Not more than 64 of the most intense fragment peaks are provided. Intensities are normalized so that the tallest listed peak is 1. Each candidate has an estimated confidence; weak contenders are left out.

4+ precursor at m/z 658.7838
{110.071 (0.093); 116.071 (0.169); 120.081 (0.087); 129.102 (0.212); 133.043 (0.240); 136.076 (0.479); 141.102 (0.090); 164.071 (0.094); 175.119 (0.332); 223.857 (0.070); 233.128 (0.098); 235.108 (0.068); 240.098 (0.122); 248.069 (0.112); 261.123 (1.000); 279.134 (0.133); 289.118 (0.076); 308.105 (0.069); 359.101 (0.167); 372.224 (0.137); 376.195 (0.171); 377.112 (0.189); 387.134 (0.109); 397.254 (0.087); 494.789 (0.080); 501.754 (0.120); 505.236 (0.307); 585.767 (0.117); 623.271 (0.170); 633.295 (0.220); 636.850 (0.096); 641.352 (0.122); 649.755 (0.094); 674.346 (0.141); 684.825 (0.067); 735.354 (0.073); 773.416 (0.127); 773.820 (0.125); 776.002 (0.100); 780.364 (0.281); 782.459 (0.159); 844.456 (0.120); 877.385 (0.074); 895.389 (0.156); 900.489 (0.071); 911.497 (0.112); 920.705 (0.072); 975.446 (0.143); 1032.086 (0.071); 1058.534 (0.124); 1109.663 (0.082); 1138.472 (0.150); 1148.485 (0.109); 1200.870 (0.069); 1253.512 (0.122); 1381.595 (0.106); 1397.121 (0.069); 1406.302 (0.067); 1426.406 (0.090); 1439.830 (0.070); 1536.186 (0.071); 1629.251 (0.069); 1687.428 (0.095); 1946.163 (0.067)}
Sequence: (ac)-TYC(cam)SEPEKVDKDNEDFQESNR
Chance of being right: 0.99
Calculated mass: 2631.1031 Da
Precursor error: +1.1 ppm
Cleavages seen: 11 of 20
Protein: Ceruloplasmin (CP, P00450)
Taxon: Homo sapiens
Stretches of unproven order: T1-Y2, C3-E5, P6-D10, N13-E14, S19-N20
Peaks accounted for:
{110.071 (0.093) [none]; 116.071 (0.169) [a1+]; 120.081 (0.087) [imm F]; 129.102 (0.212) [none]; 133.043 (0.240) [imm C(cam)]; 136.076 (0.479) [imm Y]; 141.102 (0.090) [none]; 164.071 (0.094) [none]; 175.119 (0.332) [y1+]; 223.857 (0.070) [none]; 233.128 (0.098) [none]; 235.108 (0.068) [none]; 240.098 (0.122) [none]; 248.069 (0.112) [none]; 261.123 (1.000) [none]; 279.134 (0.133) [a2+]; 289.118 (0.076) [b2-H2O+]; 308.105 (0.069) [none]; 359.101 (0.167) [int. C(cam)SE-H2O]; 372.224 (0.137) [none]; 376.195 (0.171) [y3+]; 377.112 (0.189) [int. C(cam)SE]; 387.134 (0.109) [none]; 397.254 (0.087) [none]; 494.789 (0.080) [none]; 501.754 (0.120) [none]; 505.236 (0.307) [y4+]; 585.767 (0.117) [none]; 623.271 (0.170) [none]; 633.295 (0.220) [y5+]; 636.850 (0.096) [none]; 641.352 (0.122) [none]; 649.755 (0.094) [none]; 674.346 (0.141) [none]; 684.825 (0.067) [none]; 735.354 (0.073) [none]; 773.416 (0.127) [none]; 773.820 (0.125) [none]; 776.002 (0.100) [y19+++]; 780.364 (0.281) [y6+]; 782.459 (0.159) [none]; 844.456 (0.120) [none]; 877.385 (0.074) [y7-H2O+]; 895.389 (0.156) [y7+]; 900.489 (0.071) [none]; 911.497 (0.112) [none]; 920.705 (0.072) [none]; 975.446 (0.143) [y16++]; 1032.086 (0.071) [none]; 1058.534 (0.124) [none]; 1109.663 (0.082) [none]; 1138.472 (0.150) [y9+]; 1148.485 (0.109) [none]; 1200.870 (0.069) [none]; 1253.512 (0.122) [y10+]; 1381.595 (0.106) [y11+]; 1397.121 (0.069) [none]; 1406.302 (0.067) [none]; 1426.406 (0.090) [none]; 1439.830 (0.070) [none]; 1536.186 (0.071) [none]; 1629.251 (0.069) [none]; 1687.428 (0.095) [none]; 1946.163 (0.067) [none]}

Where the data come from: The sample was obtained from Homo sapiens. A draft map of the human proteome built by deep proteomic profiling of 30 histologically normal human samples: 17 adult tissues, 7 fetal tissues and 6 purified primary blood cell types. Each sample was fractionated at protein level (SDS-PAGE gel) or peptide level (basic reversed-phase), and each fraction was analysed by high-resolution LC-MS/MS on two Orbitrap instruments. Experimental condition: clinical group: histologically normal; time: adult; material: ovary; extract: SDS-PAGE gel protein fractionation; method: gel fractionation, LTQ Orbitrap Elite; fraction: 07. Proteins were digested with trypsin. The data were collected using HCD fragmentation.